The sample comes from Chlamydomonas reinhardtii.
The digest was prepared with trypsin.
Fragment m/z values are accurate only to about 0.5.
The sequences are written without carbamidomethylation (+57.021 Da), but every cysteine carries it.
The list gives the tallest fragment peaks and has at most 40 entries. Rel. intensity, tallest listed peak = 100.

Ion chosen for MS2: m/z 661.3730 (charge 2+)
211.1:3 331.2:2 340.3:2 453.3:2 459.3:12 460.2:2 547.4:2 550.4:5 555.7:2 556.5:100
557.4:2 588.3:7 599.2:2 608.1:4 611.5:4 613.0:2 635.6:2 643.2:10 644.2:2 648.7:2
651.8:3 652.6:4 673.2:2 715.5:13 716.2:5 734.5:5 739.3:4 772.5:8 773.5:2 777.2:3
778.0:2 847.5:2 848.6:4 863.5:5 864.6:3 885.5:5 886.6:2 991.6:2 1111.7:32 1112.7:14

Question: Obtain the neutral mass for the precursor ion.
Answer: 1320.731 Da, the result of (m/z minus 1.00728) times 2.

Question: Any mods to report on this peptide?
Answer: None.

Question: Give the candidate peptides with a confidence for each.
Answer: PLPELLAEGAGVR (very strong, 99%)

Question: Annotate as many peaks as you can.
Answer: y3 +GVR (331.2), y5 +GA (459.3), y6 +E (588.3), y8 +LA (772.5), y9 +L (885.5), y11 +PE (1111.7), y11(2+) (556.5), y12(2+) +L (613.0), b2 +PL (211.1), b5 +PEL (550.4), b7 +LA (734.5), b8 +E (863.5), b10 +GA (991.6), precursor-H2O(2+) (652.6), y5 isotope (460.2), y8 isotope (773.5), b8 isotope (864.6), y9 isotope (886.6), y11 isotope (1112.7)